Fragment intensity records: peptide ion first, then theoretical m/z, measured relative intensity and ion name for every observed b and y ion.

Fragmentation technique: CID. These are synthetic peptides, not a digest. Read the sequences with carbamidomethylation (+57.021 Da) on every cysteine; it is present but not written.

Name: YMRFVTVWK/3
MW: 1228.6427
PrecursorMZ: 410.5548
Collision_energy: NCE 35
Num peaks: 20
147.11 3 y1
216.63 2 y3^2
267.16 21 y4^2
295.11 5 b2
299.64 2 b4^2
333.19 14 y2
349.18 16 b5^2
390.23 4 y6^2
399.70 10 b6^2
432.26 17 y3
449.24 1 b7^2
451.21 3 b3
468.28 45 y7^2
533.31 100 y4
542.28 2 b8^2
598.28 5 b4
632.38 2 y5
697.35 8 b5
798.40 1 b6
897.47 1 b7

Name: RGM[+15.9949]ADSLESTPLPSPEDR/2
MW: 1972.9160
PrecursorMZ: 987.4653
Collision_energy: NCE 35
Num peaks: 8
547.23 38 b5
876.39 25 b8
910.46 12 y8
1098.54 38 y10
1274.60 12 b12
1427.70 100 y13
1684.78 12 b16
1799.81 25 b17

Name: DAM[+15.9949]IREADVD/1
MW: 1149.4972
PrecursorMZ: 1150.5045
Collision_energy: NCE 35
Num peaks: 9
603.29 2 b5
704.32 2 y6
732.33 2 b6
803.37 8 b7
817.41 3 y7
918.40 100 b8
964.44 3 y8
1017.47 31 b9
1035.48 73 y9

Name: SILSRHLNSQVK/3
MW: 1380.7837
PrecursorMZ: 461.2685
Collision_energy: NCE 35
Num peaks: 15
201.12 9 b2
344.70 2 y6^2
347.70 4 b6^2
404.25 4 b7^2
413.23 6 y7^2
491.28 2 y8^2
534.80 20 y9^2
557.34 1 b5
568.81 7 b10^2
575.31 6 y5
591.34 100 y10^2
618.35 10 b11^2
647.88 3 y11^2
688.40 2 y6
694.40 4 b6

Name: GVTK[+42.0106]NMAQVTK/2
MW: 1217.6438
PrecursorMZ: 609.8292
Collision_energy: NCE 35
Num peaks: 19
248.16 16 y2
258.14 2 b3
347.23 16 y3
428.25 3 b4
475.29 19 y4
481.26 8 y8^2
531.78 100 y9^2
542.29 4 b5
546.32 22 y5
581.32 5 y10^2
673.33 7 b6
677.37 13 y6
744.37 8 b7
791.41 40 y7
872.43 12 b8
961.51 9 y8
971.50 23 b9
1062.56 8 y9
1072.55 26 b10

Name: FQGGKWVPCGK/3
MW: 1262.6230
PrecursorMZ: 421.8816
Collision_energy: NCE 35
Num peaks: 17
147.11 2 y1
182.59 2 y3^2
231.11 7 y4^2
276.13 17 b2
352.68 2 b6^2
364.16 1 y3
373.69 2 y6^2
402.21 18 b7^2
461.22 45 y4
466.24 2 y8^2
494.76 100 y9^2
518.27 2 b5
559.27 10 b10^2
560.29 3 y5
704.35 2 b6
746.37 2 y6
803.42 2 b7

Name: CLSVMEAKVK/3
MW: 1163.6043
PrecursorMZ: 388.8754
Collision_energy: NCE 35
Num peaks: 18
147.11 6 y1
223.16 17 y4^2
246.18 39 y2
274.12 15 b2
287.68 3 y5^2
353.20 27 y6^2
361.15 7 b3
374.28 15 y3
402.74 7 y7^2
445.31 19 y4
446.25 100 y8^2
460.22 10 b4
502.79 9 y9^2
509.76 3 b9^2
574.36 30 y5
591.26 4 b5
705.40 13 y6
720.31 1 b6

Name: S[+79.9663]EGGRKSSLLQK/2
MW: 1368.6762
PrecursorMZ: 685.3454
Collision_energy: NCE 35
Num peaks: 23
275.17 7 y2
354.07 2 b3
388.26 12 y3
391.66 2 b7^2
480.30 6 y8^2
491.72 3 b9^2
501.34 8 y4
508.81 8 y9^2
537.32 100 y10^2
548.26 3 b10^2
567.19 12 b5
588.37 15 y5
601.85 99 y11^2
612.29 37 b11^2
695.29 2 b6
782.32 3 b7
803.50 10 y7
869.35 1 b8
982.44 6 b9
1016.62 5 y9
1073.64 1 y10
1095.52 19 b10
1223.58 4 b11

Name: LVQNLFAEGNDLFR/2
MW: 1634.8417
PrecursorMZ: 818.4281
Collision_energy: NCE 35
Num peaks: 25
322.19 9 y2
341.22 8 b3
435.27 7 y3
455.26 5 b4
534.76 2 y9^2
550.30 12 y4
568.35 31 b5
664.34 11 y5
712.35 35 y12^2
715.41 22 b6
721.36 68 y6
761.89 1 y13^2
786.45 16 b7
850.41 49 y7
915.49 22 b8
921.44 78 y8
972.51 4 b9
1068.51 100 y9
1086.56 6 b10
1181.59 11 y10
1201.58 5 b11
1295.64 16 y11
1314.67 8 b12
1423.70 3 y12
1461.74 7 b13

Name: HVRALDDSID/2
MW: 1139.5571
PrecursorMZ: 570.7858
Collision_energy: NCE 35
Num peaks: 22
237.13 8 b2
247.13 3 y2
334.16 3 y3
346.70 6 b6^2
393.24 4 b3
404.21 31 b7^2
447.73 100 b8^2
449.19 9 y4
452.72 5 y8^2
464.27 4 b4
502.26 2 y9^2
504.27 88 b9^2
564.21 12 y5
577.36 4 b5
677.30 2 y6
692.38 12 b6
748.34 2 y7
807.41 13 b7
894.44 32 b8
904.44 19 y8
1003.51 7 y9
1007.53 4 b9

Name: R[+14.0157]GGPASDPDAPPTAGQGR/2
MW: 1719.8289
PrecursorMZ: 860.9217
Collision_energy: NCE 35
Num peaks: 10
540.29 2 b6
655.32 100 b7
686.36 4 y7
783.41 6 y8
854.45 50 y9
867.40 11 b9
938.43 5 b10
1066.53 87 y11
1181.55 1 y12
1493.70 1 y16